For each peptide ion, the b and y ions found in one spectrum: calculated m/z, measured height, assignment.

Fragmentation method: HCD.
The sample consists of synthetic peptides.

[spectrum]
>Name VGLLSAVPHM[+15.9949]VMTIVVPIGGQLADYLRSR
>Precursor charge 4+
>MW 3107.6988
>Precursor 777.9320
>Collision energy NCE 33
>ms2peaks
157.097	12 (b2)
175.119	12 (y1)
270.181	52 (b3)
347.703	18 (y5++)
383.265	6 (b4)
405.217	2 (y6++)
482.600	11 (y13+++)
497.277	2 (y8++)
515.623	3 (y14+++)
541.334	5 (b6)
560.813	3 (b11++)
589.817	6 (y10++)
618.328	16 (y11++)
626.333	3 (b12++)
640.403	4 (b7)
674.870	8 (y12++)
676.857	6 (b13++)
694.399	13 (y5)
723.397	100 (y13++)
733.399	3 (b14++)
772.931	28 (y14++)
791.424	8 (y21+++)
809.426	5 (y6)
822.465	30 (y15++)
823.775	49 (y22+++)
856.798	3 (y23+++)
879.007	7 (y16++)
880.477	7 (y24+++)
909.488	16 (y25+++)
929.531	14 (y17++)
947.182	3 (y26+++)
995.051	17 (y18++)
1044.585	15 (y19++)
1118.103	9 (y20++)
1235.159	10 (y22++)
1235.649	18 (y11)
1445.786	3 (y13)

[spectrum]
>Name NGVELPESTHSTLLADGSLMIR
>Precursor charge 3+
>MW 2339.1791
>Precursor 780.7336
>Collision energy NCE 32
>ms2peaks
172.072	34 (b2)
175.119	8 (y1)
271.140	41 (b3)
288.203	2 (y2)
400.183	14 (b4)
419.243	5 (y3)
513.267	3 (b5)
532.328	2 (y4)
619.360	2 (y5)
676.381	34 (y6)
707.380	11 (y13++)
757.903	4 (y14++)
791.408	19 (y7)
801.419	10 (y15++)
862.445	29 (y8)
865.941	3 (y16++)
914.467	100 (y17++)
971.009	25 (y18++)
975.529	23 (y9)
1035.530	23 (y19++)
1085.065	2 (y20++)
1088.613	14 (y10)
1189.661	16 (y11)
1276.693	30 (y12)
1413.752	11 (y13)
1514.800	4 (y14)
1601.832	2 (y15)
1827.927	2 (y17)

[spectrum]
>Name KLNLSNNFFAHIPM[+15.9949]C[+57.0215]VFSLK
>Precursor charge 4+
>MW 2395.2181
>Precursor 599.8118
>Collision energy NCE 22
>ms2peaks
147.113	6 (y1)
242.186	1 (b2)
278.676	2 (b5++)
347.229	3 (y3)
356.229	4 (b3)
392.719	15 (b7++)
466.253	8 (b8++)
489.249	4 (y12+++)
494.297	29 (y4)
499.246	10 (y8++)
538.272	7 (y13+++)
548.617	4 (b14+++)
556.345	6 (b5)
575.306	7 (b10++)
576.286	3 (y14+++)
593.366	7 (y5)
614.301	2 (y15+++)
624.317	5 (y10++)
643.836	3 (b11++)
659.836	34 (y11++)
670.388	14 (b6)
700.378	5 (b12++)
733.370	100 (y12++)
753.396	12 (y6)
784.431	40 (b7)
806.904	24 (y13++)
822.422	4 (b14++)
863.926	7 (y14++)
900.432	2 (y7)
931.500	4 (b8)
997.485	20 (y8)

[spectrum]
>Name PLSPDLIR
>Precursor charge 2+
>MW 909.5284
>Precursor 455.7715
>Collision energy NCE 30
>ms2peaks
175.119	7 (y1)
211.144	37 (b2)
288.203	1 (y2)
298.176	20 (b3)
307.187	8 (y5++)
350.703	3 (y6++)
401.287	14 (y3)
510.256	1 (b5)
516.314	5 (y4)
613.367	46 (y5)
623.340	1 (b6)
700.399	100 (y6)
813.483	35 (y7)

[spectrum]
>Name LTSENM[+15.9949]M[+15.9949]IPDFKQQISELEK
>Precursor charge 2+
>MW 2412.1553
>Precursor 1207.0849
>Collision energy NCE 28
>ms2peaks
276.155	14 (y2)
389.239	23 (y3)
518.282	10 (y4)
605.314	44 (y5)
692.292	5 (b6)
718.398	15 (y6)
839.327	13 (b7)
846.457	12 (y7)
934.960	10 (y15++)
952.411	41 (b8)
974.515	17 (y8)
991.982	12 (y16++)
1056.503	7 (y17++)
1100.019	18 (y18++)
1102.610	11 (y9)
1134.032	13 (b19++)
1164.491	15 (b10)
1249.679	40 (y10)
1461.758	100 (y12)

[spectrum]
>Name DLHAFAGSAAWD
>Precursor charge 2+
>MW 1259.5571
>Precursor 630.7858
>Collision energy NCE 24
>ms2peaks
134.045	4 (y1)
229.118	2 (b2)
320.124	43 (y2)
366.177	2 (b3)
391.161	4 (y3)
435.709	10 (b9++)
437.214	4 (b4)
471.227	13 (b10++)
564.267	13 (b11++)
584.283	6 (b5)
655.320	6 (b6)
712.341	3 (b7)
799.373	7 (b8)
870.410	14 (b9)
941.448	100 (b10)

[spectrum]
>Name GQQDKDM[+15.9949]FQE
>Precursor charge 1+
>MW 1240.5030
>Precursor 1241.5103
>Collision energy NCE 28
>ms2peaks
186.087	18 (b2)
314.146	17 (b3)
423.187	4 (y3)
429.173	33 (b4)
557.268	26 (b5)
570.223	3 (y4)
672.295	100 (b6)
813.345	40 (y6)
819.330	54 (b7)
928.372	37 (y7)
966.399	69 (b8)
1056.430	21 (y8)
1094.457	63 (b9)

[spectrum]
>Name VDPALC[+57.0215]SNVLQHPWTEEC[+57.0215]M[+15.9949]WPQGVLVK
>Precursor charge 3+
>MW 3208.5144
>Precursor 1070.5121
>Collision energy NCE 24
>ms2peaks
147.113	26 (y1)
215.103	25 (b2)
246.181	23 (y2)
312.155	16 (b3)
359.265	27 (y3)
383.193	61 (b4)
496.277	92 (b5)
515.355	14 (y5)
656.307	43 (b6)
740.466	73 (y7)
796.876	8 (y13++)
857.382	9 (b8)
926.546	20 (y8)
938.442	69 (y15++)
956.451	16 (b9)
1006.971	35 (y16++)
1073.581	9 (y9)
1127.543	28 (y18++)
1177.077	14 (y19++)
1233.612	16 (y10)
1234.099	19 (y20++)
1277.615	61 (y21++)
1357.630	100 (y22++)
1362.654	9 (y11)
1376.601	15 (b23++)
1414.172	31 (y23++)
1426.135	10 (b24++)
1449.690	8 (y24++)
1491.697	13 (y12)
1498.217	21 (y25++)
1592.745	10 (y13)
1875.877	10 (y15)

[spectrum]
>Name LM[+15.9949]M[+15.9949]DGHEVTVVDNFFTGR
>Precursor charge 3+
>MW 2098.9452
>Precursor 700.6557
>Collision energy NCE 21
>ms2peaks
232.140	11 (y2)
261.127	11 (b2)
314.166	3 (y5++)
333.188	20 (y3)
359.138	2 (b6++)
371.188	4 (y6++)
423.660	22 (b7++)
428.701	4 (y7++)
473.194	47 (b8++)
478.235	17 (y8++)
480.257	62 (y4)
523.189	5 (b4)
523.718	70 (b9++)
527.769	9 (y9++)
573.252	84 (b10++)
578.293	8 (y10++)
622.786	42 (b11++)
627.325	29 (y5)
680.300	49 (b12++)
717.269	4 (b6)
737.321	26 (b13++)
741.368	41 (y6)
789.389	3 (y14++)
810.855	33 (b14++)
846.312	4 (b7)
846.902	3 (y15++)
856.395	100 (y7)
884.389	5 (b15++)
920.420	25 (y16++)
934.913	4 (b16++)
945.380	10 (b8)
955.463	71 (y8)
1046.428	14 (b9)
1054.532	17 (y9)
1145.497	25 (b10)
1155.579	23 (y10)
1244.565	8 (b11)
1254.648	6 (y11)

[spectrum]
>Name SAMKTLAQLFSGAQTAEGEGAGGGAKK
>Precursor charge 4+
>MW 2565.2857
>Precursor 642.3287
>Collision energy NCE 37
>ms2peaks
147.113	14 (y1)
159.076	26 (b2)
259.158	1 (y6++)
275.208	10 (y2)
290.117	4 (b3)
294.677	1 (y7++)
323.188	3 (y8++)
346.245	5 (y3)
352.194	5 (b7++)
403.266	7 (y4)
416.220	15 (y10++)
416.223	15 (b8++)
418.212	6 (b4)
460.288	10 (y5)
472.765	3 (b9++)
480.741	3 (y11++)
516.259	7 (y12++)
517.309	35 (y6)
519.260	8 (b5)
546.299	2 (b10++)
566.783	9 (y13++)
588.346	13 (y7)
630.813	8 (y14++)
632.344	16 (b6)
645.368	50 (y8)
666.331	7 (y15++)
694.842	21 (y16++)
703.381	31 (b7)
738.358	31 (y17++)
774.410	12 (y9)
811.892	14 (y18++)
831.432	100 (y10)
831.439	100 (b8)
868.434	4 (y19++)
868.438	4 (b17++)
944.523	14 (b9)
960.474	40 (y11)
961.470	18 (b19++)
1031.512	40 (y12)
1132.559	36 (y13)
1260.618	6 (y14)
1331.655	2 (y15)
1388.676	2 (y16)
1475.708	2 (y17)

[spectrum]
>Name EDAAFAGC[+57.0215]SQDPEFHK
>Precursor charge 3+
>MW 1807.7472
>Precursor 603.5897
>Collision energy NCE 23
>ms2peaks
147.113	6 (y1)
245.077	9 (b2)
284.172	4 (y2)
316.114	9 (b3)
329.171	3 (y5++)
387.151	4 (b4)
431.240	3 (y3)
494.230	3 (y8++)
534.219	1 (b5)
560.283	1 (y4)
574.245	6 (y9++)
602.756	57 (y10++)
638.275	100 (y11++)
657.336	15 (y5)
711.809	86 (y12++)
747.328	25 (y13++)
772.362	7 (y6)
782.846	21 (y14++)
840.360	3 (y15++)
900.421	1 (y7)
987.453	6 (y8)
1204.505	2 (y10)

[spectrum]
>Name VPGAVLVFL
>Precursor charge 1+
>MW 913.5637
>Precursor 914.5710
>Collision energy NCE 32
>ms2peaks
197.128	3 (b2)
254.150	4 (b3)
279.170	8 (y2)
325.187	100 (b4)
378.239	1 (y3)
424.255	44 (b5)
491.323	1 (y4)
537.340	94 (b6)
636.408	26 (b7)
783.476	5 (b8)
815.503	3 (y8)

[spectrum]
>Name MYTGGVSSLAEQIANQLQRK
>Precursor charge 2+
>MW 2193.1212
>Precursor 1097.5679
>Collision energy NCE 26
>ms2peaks
295.111	7 (b2)
303.214	36 (y2)
396.159	7 (b3)
431.272	26 (y3)
544.357	28 (y4)
609.270	24 (b6)
672.415	14 (y5)
786.458	36 (y6)
793.436	38 (y14++)
842.971	10 (y15++)
857.495	76 (y7)
871.481	9 (y16++)
896.418	10 (b9)
899.992	47 (y17++)
950.516	100 (y18++)
967.455	22 (b10)
970.579	48 (y8)
1032.048	24 (y19++)
1227.680	50 (y10)
1298.718	55 (y11)
1337.641	13 (b13)
1411.802	22 (y12)
1498.834	11 (y13)
1585.866	29 (y14)